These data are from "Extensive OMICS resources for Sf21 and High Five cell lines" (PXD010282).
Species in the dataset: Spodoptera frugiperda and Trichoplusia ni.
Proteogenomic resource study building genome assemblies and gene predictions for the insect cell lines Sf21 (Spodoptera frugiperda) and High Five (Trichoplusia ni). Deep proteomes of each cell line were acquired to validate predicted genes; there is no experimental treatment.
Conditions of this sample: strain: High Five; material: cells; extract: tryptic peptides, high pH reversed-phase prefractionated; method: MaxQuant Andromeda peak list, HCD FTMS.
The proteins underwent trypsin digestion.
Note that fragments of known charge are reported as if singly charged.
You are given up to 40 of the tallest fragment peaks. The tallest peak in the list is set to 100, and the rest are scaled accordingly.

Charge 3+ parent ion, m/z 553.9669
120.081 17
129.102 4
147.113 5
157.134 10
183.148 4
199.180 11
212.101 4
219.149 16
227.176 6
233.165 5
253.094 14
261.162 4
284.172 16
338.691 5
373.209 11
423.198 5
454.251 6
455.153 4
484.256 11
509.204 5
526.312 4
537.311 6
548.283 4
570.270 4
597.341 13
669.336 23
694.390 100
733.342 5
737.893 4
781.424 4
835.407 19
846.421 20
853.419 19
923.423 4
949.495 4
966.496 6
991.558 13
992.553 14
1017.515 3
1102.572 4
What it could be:
  VFAVHDPSLPLAEHK	99%
PTMs: none
Chemical formula: C77H118N20O21
Calculated mass: 1658.8780 Da
Precursor error: +0.5 ppm
Matched intensity: 70%
Backbone bonds with an ion: 7 of 14
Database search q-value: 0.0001
Measured neutral mass: 1658.879 Da
Annotated peaks: 120.081 [immonium F]; 129.102 [y1-H2O]; 147.113 [y1]; 219.149 [a2]; 253.094 [HD internal]; 284.172 [y2]; 338.691 [y6-H2O++]; 423.198 [AVHD internal]; 484.256 [y4]; 548.283 [prec-NH3+++]; 597.341 [y5]; 669.336 [b6]; 694.390 [y6]; 835.407 [b8-H2O]; 853.419 [b8]; 966.496 [b9]; 991.558 [y9]; 992.553 [y9 13C]